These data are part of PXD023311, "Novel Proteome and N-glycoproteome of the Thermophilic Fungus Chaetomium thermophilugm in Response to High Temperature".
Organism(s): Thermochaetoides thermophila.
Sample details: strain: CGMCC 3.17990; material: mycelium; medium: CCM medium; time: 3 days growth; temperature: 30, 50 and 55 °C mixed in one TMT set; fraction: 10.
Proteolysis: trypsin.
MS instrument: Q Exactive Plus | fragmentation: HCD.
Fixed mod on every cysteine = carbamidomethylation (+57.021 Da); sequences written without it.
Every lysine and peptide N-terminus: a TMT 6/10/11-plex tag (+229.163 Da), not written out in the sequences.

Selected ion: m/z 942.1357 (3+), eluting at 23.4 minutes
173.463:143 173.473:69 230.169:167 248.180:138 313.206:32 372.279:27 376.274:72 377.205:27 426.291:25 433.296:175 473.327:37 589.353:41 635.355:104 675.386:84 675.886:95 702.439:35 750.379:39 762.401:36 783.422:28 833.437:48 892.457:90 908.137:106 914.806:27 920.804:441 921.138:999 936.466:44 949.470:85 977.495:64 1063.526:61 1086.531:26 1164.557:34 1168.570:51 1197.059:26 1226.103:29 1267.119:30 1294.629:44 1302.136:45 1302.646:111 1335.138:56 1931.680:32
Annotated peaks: 376.274 y(1); 433.296 y(2); 635.355 y(4); 750.379 y(5); 675.386 y(8)^2+; 783.422 y(10)^2+; 892.457 y(12)^2+; 1086.531 y(15)^2+; 377.205 b(1); 426.291 b(2)-64; 589.353 b(3)-64; 702.439 b(4)-64; 977.495 b(6)-64; 920.804 prec-64^3+; 936.466 prec-17^3+; 230.169 whole tag; 675.886 y(8)^2+ 13C; 921.138 prec-64^3+ 13C
Leading candidate: M[+15.9949]IYICDSMTDKELDSDGK
Chance of being right: 99%
Formula: C111[13C]12H201N24[15N]3O41S3; Monoisotopic mass: 2823.3949 Da; Source protein: Signal recognition particle 54 kDa protein (CTHT_0050420, G0SD15); Protein positions: 373-390; Taxon: Chaetomium thermophilum; Observed mass: 2823.385 Da; Residues whose order the peaks leave open: I2-Y3, I4-D6, S7-M8, T9-D10, K11-L13, S15-D16